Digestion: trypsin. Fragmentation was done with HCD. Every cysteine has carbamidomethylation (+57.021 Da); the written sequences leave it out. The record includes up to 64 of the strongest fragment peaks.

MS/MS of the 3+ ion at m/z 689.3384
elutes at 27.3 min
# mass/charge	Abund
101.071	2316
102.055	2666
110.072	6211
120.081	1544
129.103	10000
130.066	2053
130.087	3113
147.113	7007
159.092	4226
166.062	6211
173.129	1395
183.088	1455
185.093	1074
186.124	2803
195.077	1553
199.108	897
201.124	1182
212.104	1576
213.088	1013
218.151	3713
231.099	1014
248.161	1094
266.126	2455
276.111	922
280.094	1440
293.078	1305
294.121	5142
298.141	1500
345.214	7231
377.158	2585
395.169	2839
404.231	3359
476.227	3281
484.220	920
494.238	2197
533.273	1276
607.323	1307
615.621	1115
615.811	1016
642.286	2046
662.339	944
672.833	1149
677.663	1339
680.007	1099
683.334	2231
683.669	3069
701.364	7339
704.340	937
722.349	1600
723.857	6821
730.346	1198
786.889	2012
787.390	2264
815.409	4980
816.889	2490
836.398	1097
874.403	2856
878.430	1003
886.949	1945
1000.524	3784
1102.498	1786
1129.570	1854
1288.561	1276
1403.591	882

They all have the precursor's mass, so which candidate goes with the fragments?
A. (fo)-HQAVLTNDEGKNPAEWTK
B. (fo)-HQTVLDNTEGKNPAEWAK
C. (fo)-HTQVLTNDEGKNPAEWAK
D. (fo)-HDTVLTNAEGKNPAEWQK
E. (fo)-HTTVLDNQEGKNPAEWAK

Answer: B
The b and y ions that match come to 6 for A, 20 for B, 15 for C, 3 for D and 10 for E.

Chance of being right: 90%
Annotated peaks:
Imm-Q	101.071
Imm-E	102.055
Imm-H	110.072
y1-H2O	129.103
y1-NH3	130.087
y1	147.113
Imm-W	159.092
b1	166.062
internal GK	186.124
y2-NH3	201.124
internal NP	212.104
internal TE-H2O	213.088
y2	218.151
internal TE	231.099
a2	266.126
b2-H2O	276.111
b2	294.121
internal PAE	298.141
b3-H2O	377.158
b3	395.169
y3	404.231
b4-H2O	476.227
internal PAEW	484.220
b4	494.238
y4	533.273
b5	607.323
y11^2	615.811
y12^2	672.833
p-NH3^3	683.669
y6	701.364
b6-H2O	704.340
b6	722.349
y13^2	730.346
y14^2	786.889
y14^2 iso1	787.390
y7	815.409
b7	836.398
y16-NH3^2	878.430
y16^2	886.949
y9	1000.524
y10	1129.570